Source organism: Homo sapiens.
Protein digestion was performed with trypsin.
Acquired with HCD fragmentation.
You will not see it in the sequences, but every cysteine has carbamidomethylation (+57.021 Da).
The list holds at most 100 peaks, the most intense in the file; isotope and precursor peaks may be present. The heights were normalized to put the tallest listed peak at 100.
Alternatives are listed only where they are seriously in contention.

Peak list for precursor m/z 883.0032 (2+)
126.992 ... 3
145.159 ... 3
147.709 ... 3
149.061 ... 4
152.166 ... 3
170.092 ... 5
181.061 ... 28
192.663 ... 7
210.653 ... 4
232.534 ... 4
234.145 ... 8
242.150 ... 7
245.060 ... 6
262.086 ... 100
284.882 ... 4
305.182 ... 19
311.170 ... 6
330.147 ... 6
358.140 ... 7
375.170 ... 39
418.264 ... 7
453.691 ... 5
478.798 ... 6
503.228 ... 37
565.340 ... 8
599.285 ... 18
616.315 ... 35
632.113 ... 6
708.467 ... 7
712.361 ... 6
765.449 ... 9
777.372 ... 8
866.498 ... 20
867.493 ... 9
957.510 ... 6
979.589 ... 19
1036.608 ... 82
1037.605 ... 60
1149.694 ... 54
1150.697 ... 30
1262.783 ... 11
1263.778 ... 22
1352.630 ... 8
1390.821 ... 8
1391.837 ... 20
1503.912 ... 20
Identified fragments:
234.15  y2
305.18  y3
418.26  y4
565.34  y5
765.45  y7
866.50  y8
979.59  y9
1036.61  y10
1149.69  y11
1262.78  y12
1390.82  y13
1503.91  y14
262.09  b2
375.17  b3
503.23  b4
616.32  b5
245.06  b2-NH3
311.17  b3-CH4SO
358.14  b3-NH3
599.29  b5-NH3
712.36  b6-NH3
242.15  internal LQ
1037.61  y10 isotope
1150.70  y11 isotope
Proposed sequence: NM(ox)LQLIGITSLFIASK
Assignment confidence: 0.99
Elemental formula: C80H137N19O23S
Share of listed intensity explained: 78%
Cleavages seen: 12 of 15
Source protein: G1/S-specific cyclin-E2 (CCNE2, O96020)
Species: Homo sapiens
Observed mass: 1763.992 Da
Stretches of unproven order: N1-M2, S10-L11, S15-K16